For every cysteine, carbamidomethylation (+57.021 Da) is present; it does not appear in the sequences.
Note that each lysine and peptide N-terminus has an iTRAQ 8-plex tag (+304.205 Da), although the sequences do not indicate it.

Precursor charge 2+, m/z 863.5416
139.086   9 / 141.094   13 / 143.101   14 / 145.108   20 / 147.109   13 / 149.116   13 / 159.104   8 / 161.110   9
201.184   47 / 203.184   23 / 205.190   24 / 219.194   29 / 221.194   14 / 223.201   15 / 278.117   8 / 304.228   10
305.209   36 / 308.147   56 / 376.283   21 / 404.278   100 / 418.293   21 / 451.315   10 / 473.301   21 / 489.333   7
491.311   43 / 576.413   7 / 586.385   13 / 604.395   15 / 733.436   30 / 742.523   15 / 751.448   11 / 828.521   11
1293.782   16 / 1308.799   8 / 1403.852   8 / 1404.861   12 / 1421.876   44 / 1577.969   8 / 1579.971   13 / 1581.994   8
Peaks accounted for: y1 451.315; y9 1308.799; b1 418.293; b2 489.333; b5-NH3 828.521
Top hit: IASLRPVFSK
Probability: 90%
Monoisotopic mass: 1725.0762 Da | Mass error: -4.4 ppm | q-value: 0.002 | Stretches of unproven order: S3-S9

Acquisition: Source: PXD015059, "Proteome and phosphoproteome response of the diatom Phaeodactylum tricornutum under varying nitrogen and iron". Taxon: Phaeodactylum tricornutum. Sample conditions: material: cells. The sample was digested using trypsin. The spectra were recorded on LTQ Orbitrap Velos.